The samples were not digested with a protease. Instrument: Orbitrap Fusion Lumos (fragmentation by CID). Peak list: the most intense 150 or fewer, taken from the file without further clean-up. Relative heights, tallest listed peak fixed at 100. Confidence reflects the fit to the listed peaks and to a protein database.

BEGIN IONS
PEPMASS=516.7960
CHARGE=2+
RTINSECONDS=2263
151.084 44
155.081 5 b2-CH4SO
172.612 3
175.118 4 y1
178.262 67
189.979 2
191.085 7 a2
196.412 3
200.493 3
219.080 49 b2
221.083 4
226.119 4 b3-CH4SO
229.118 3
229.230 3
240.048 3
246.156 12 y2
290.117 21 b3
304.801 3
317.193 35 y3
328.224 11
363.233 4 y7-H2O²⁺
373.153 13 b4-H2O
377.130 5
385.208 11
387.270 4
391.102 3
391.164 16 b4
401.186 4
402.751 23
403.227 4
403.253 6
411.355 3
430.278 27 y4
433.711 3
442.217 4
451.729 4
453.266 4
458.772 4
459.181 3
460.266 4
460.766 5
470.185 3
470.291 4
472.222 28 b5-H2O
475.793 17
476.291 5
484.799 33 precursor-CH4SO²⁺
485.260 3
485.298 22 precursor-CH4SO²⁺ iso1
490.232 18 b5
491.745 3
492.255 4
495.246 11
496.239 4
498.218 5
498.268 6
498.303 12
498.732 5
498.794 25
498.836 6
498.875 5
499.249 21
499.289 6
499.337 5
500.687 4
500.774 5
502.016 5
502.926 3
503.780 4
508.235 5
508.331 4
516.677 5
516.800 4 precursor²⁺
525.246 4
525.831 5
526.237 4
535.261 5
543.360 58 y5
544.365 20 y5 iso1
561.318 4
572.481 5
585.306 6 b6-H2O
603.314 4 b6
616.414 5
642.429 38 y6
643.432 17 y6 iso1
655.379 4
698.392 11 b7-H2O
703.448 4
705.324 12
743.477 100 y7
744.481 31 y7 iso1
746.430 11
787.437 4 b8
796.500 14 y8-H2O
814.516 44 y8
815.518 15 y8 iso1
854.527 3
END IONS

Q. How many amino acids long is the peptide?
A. 10 residues long.

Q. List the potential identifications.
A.
  M(ox)AATVIIAAR - near certain

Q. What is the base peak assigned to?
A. m/z 743.477, ion y7, the last 7 residues (TVIIAAR), charge 1+.

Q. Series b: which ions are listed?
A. b2, b3, b4, b5, b6 and b8.